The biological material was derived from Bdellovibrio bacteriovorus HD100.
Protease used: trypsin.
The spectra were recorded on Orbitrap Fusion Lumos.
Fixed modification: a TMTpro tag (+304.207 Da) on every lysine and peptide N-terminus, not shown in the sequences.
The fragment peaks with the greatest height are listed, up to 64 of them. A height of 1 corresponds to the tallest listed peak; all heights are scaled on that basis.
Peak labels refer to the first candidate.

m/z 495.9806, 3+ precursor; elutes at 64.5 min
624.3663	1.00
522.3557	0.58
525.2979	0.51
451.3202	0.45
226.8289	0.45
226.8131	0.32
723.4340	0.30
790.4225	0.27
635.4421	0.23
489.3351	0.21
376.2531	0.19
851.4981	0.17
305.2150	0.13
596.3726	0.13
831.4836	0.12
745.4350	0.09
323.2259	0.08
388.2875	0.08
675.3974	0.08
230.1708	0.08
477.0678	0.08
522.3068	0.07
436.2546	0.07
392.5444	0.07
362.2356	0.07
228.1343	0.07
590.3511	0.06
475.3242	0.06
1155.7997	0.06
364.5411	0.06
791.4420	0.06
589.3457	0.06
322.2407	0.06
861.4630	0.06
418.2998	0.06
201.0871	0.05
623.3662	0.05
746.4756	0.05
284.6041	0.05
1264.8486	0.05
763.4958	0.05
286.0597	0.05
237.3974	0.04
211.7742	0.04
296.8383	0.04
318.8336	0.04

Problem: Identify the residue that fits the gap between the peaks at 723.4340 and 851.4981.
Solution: Observed 128.0641, residue mass 128.0586, matched to glutamine (Q).

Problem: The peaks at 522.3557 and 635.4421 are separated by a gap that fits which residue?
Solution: Taking the difference yields 113.0864, in agreement with leucine or isoleucine (L/I), residue mass 113.0841.

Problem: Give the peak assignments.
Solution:
m/z 451.3202: y1 +K
m/z 522.3557: y2 +A
m/z 635.4421: y3 +I
m/z 763.4958: y4 +Q
m/z 362.2356: b1 +G
m/z 525.2979: b2 +Y
m/z 624.3663: b3 +V
m/z 723.4340: b4 +V
m/z 851.4981: b5 +Q
m/z 746.4756: y4-NH3
m/z 596.3726: a3
m/z 228.1343: int(VQ)
m/z 305.2150: intact tag

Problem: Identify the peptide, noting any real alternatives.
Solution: GYVVQIAK
Estimated probability: 99%

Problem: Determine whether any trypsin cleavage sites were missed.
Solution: No missed cleavages.

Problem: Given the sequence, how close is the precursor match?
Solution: m/z calculated: 495.9810. Resulting error: -0.8 ppm.

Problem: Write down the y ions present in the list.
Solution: y1, y2, y3 and y4.